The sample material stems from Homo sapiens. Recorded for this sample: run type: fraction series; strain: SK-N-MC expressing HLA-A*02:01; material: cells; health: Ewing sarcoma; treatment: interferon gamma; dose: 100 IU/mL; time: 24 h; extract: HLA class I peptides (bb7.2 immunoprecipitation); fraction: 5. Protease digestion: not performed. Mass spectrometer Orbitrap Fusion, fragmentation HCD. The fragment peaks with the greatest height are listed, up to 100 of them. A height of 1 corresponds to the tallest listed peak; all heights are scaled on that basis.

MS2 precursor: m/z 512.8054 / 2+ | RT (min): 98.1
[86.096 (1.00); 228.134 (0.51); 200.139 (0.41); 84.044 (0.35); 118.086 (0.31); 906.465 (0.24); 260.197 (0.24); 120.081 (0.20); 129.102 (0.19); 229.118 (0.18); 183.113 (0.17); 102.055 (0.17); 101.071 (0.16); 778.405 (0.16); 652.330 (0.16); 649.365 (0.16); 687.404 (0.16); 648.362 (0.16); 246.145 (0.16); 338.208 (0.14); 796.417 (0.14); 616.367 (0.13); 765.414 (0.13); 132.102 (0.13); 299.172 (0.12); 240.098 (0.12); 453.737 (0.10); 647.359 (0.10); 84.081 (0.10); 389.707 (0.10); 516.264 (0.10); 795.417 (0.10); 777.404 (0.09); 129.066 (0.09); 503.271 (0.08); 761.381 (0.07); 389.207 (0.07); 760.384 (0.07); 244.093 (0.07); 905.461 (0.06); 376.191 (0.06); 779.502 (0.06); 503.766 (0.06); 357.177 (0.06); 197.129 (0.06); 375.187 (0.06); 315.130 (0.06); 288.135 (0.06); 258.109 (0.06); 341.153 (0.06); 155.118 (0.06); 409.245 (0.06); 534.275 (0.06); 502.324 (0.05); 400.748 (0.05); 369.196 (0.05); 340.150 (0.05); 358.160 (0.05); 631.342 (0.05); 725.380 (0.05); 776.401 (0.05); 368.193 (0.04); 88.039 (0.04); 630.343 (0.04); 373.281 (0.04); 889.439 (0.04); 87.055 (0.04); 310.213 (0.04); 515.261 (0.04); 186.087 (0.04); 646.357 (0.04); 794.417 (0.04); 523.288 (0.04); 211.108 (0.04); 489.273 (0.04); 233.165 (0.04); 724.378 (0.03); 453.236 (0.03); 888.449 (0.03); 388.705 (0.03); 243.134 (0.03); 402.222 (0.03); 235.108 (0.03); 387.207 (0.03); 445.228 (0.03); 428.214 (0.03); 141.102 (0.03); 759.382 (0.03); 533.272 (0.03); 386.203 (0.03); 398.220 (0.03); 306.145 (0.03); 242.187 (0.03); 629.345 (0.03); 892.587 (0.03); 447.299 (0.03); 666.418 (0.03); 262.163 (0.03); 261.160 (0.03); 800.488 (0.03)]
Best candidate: [Gln->pyro-Glu]-QLLANEIKL
Chance of being right: 99%
Elemental formula: C47H81N11O14
Precursor error: -0.2 ppm
Share of listed intensity explained: 37%
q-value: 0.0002
Source protein: Beta-citrylglutamate synthase B (RIMKLB, Q9ULI2)
Residues: 375-383
Measured neutral mass: 1023.596 Da
Order taken from the database: Q1-L2
Interpreted peaks: 84.044 -> a1; 84.081 -> imm. K-17; 86.096 -> imm. L/I; 87.055 -> imm. N; 101.071 -> imm. Q; 102.055 -> imm. E; 132.102 -> y1; 197.129 -> a2; 242.187 -> y2-18; 260.197 -> y2; 299.172 -> internal LAN; 310.213 -> a3; 315.130 -> internal ANE; 338.208 -> b3; 357.177 -> internal NEI; 373.281 -> y3; 400.748 -> y7^2; 409.245 -> b4; 428.214 -> internal LANE; 502.324 -> y4; 523.288 -> b5; 616.367 -> y5; 652.330 -> b6; 687.404 -> y6; 765.414 -> b7; 800.488 -> y7